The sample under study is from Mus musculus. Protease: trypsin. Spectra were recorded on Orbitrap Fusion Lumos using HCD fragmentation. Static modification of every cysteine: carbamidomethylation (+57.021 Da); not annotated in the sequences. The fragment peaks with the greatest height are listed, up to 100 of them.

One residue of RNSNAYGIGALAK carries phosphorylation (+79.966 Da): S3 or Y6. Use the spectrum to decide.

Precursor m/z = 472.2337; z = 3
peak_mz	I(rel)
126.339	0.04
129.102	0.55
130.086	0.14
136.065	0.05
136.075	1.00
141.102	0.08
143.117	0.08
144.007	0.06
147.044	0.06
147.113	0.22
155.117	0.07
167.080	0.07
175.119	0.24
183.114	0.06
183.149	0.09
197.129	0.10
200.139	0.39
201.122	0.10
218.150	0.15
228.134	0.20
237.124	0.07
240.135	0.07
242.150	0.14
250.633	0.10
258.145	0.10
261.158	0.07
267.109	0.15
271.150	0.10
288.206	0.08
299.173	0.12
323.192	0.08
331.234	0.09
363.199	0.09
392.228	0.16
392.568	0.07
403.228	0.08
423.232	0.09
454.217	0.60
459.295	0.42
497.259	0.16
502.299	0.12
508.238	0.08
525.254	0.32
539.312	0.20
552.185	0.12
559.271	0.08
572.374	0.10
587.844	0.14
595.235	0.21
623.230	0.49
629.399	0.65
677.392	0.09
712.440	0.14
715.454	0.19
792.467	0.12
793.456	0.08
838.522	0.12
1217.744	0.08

S3 carries the modification: RNS(+79.97)NAYGIGALAK. For b4 at 552.185, b5 at 623.230 and y8 at 792.467, S3 gives a match and placement on Y6 gives none.

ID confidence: 99%
Ion assignments:
147.113  y1
218.150  y2
331.234  y3
459.295  y5
572.374  y6
629.399  y7
792.467  y8
271.150  b2
552.185  b4
623.230  b5
129.102  y1-H2O
130.086  y1-NH3
200.139  y2-H2O
201.122  y2-NH3
454.217  b4-H3PO4
525.254  b5-H3PO4
595.235  a5
228.134  internal-GIG
242.150  internal-IGA
299.173  internal-GIGA
136.075  imm Y